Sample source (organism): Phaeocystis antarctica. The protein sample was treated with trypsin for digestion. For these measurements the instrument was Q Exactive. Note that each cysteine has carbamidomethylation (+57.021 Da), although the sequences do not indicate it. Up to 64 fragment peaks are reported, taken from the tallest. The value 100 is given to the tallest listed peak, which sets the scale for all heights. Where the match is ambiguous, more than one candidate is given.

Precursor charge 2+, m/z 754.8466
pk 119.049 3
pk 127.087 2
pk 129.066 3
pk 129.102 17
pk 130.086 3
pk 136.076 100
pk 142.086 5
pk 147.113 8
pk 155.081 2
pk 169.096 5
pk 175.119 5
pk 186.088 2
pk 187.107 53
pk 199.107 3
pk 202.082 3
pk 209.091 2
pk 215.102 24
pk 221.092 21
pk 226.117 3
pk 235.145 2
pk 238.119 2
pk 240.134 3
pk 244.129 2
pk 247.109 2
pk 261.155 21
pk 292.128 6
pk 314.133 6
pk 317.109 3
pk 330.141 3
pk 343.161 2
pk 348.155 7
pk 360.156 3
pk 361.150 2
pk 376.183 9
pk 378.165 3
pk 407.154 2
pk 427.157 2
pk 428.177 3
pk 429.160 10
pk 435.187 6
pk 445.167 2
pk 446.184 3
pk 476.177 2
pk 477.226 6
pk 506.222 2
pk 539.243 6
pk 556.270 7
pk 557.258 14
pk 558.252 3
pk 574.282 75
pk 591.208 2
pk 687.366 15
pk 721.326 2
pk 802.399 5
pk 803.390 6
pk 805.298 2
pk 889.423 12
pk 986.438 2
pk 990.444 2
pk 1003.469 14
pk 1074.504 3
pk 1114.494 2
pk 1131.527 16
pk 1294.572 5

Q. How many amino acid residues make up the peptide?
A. Residue count: 14.

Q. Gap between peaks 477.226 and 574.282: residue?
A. gap=97.056; residue=proline (P); residue mass=97.053

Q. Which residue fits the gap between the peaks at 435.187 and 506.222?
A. The distance between the peaks is 71.035, which fits the residue mass of alanine (A), 71.037.

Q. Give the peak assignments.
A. 129.066 is int(GA); 129.102 is y1-H2O+; 130.086 is y1-NH3+; 136.076 is imm(Y); 147.113 is y1+; 186.088 is int(AN); 187.107 is a2+; 199.107 is int(PT); 202.082 is int(NS); 215.102 is b2+; 221.092 is int(YG); 244.129 is y2-NH3+; 261.155 is y2+; 292.128 is int(YGA); 314.133 is int(PTD); 317.109 is int(NSD); 330.141 is int(GANS); 360.156 is b3-H2O+; 376.183 is y3+; 378.165 is b3+; 428.177 is int(PTDN); 435.187 is b4+; 477.226 is y4+; 506.222 is b5+; 556.270 is y5-H2O+; 557.258 is y5-NH3+; 574.282 is y5+; 687.366 is y6+; 802.399 is y7+; 805.298 is b8-NH3+; 889.423 is y8+; 986.438 is y9-NH3+; 1003.469 is y9+; 1074.504 is y10+; 1114.494 is y11-NH3+; 1131.527 is y11+

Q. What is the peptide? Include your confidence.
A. DVYGANSDLPTDNK
Confidence: confident, 99%
Next best: none